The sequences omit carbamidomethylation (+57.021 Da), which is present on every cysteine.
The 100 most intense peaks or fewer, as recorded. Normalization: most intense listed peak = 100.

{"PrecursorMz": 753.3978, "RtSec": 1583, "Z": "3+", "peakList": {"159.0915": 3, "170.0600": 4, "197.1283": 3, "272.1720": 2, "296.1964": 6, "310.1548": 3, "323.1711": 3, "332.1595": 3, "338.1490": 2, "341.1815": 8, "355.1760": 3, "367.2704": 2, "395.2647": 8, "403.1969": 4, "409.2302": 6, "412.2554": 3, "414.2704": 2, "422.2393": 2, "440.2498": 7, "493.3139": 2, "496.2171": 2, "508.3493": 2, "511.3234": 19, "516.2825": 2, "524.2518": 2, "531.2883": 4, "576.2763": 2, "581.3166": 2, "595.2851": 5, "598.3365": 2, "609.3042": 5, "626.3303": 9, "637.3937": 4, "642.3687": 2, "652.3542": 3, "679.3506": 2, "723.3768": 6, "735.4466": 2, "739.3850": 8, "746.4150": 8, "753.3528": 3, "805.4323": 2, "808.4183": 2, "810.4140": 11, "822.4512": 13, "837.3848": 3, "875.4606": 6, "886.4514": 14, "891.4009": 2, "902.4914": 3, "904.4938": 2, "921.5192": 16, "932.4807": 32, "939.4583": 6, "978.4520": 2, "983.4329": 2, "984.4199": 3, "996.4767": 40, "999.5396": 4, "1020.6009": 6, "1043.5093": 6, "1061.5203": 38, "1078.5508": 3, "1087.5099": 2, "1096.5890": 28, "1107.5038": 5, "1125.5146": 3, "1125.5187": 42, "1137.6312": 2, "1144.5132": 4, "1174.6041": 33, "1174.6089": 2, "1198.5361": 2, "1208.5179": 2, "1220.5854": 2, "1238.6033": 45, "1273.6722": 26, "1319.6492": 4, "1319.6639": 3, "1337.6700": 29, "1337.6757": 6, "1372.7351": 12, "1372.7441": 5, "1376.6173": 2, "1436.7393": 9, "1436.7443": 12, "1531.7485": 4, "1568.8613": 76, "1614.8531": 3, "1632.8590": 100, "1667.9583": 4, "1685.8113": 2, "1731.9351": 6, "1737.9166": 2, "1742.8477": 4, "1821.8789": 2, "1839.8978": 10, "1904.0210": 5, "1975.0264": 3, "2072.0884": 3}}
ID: WPATAVPVVVIEGESKVM[Oxidation]SSR
Conf.: 0.99
Other possibilities: none
Modifications: oxidation on M18 | Calculated mass: 2257.1777 Da | Bond coverage: 14 of 20 | Protein match: Exostosin-1 (EXT1, Q16394) | Residues: 529-549 | Measured neutral mass: 2257.172 Da
Labelled peaks: 159.0915 [W immonium], 197.1283 [internal VP], 296.1964 [internal VPV], 332.1595 [y3-NH3], 341.1815 [internal PATA], 355.1760 [b3], 395.2647 [internal VPVV], 440.2498 [internal PATAV], 496.2171 [y4], 508.3493 [internal PVVVI], 531.2883 [y5-CH4SO], 595.2851 [y5], 598.3365 [a6], 626.3303 [b6], 637.3937 [internal PVVVIE], 723.3768 [b7], 746.4150 [y7-CH4SO], 808.4183 [y15-NH3²⁺], 810.4140 [y7], 822.4512 [b8], 875.4606 [y8-CH4SO], 921.5192 [b9], 932.4807 [y9-CH4SO], 939.4583 [y8], 996.4767 [y9], 1061.5203 [y10-CH4SO], 1107.5038 [y10-H2O], 1125.5187 [y10], 1174.6041 [y11-CH4SO], 1220.5854 [y11-H2O], 1238.6033 [y11], 1273.6722 [y12-CH4SO], 1319.6639 [y12-H2O], 1337.6757 [y12], 1372.7441 [y13-CH4SO], 1436.7393 [y13], 1568.8613 [y15-CH4SO], 1614.8531 [y15-H2O], 1632.8590 [y15], 1731.9351 [y16], 1904.0210 [y18], 2072.0884 [y20]

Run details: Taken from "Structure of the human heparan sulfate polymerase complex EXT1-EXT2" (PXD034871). The sample under study is from Homo sapiens. enzyme=trypsin. Spectra were acquired on Q Exactive.